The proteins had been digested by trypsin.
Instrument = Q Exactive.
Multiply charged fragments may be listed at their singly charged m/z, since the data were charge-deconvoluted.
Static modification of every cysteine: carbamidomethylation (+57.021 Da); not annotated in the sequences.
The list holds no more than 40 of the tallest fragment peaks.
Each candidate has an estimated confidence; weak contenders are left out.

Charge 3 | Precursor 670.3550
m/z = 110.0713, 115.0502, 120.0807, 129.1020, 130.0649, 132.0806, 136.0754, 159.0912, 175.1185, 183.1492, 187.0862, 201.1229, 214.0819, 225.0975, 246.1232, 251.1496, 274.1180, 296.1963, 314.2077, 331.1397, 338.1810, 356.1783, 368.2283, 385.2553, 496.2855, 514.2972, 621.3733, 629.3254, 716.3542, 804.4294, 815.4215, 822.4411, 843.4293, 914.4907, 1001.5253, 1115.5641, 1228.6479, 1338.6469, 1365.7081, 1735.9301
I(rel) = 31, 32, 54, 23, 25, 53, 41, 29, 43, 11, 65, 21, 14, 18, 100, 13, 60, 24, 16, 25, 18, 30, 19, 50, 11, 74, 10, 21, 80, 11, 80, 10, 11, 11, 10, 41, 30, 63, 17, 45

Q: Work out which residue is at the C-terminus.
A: R, that is, arginine.

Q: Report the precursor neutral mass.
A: Applying (m/z − 1.00728) × 3 yields 2008.043 Da.

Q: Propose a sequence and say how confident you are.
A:
#1 SWGLLSHLNSVVSDEPIR (99%)

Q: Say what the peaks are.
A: Imm-H 110.0713 | Imm-W 159.0912 | y1 175.1185 | int. LS 201.1229 | int. SH 225.0975 | a2 246.1232 | int. HL 251.1496 | b2 274.1180 | int. LLS-H2O 296.1963 | int. LLS 314.2077 | b3 331.1397 | int. LSH 338.1810 | y3-NH3 368.2283 | y3 385.2553 | y4-H2O 496.2855 | y4 514.2972 | y5 629.3254 | y6 716.3542 | y7 815.4215 | y8 914.4907 | y9 1001.5253 | y10 1115.5641 | y11 1228.6479 | y12 1365.7081 | y16 1735.9301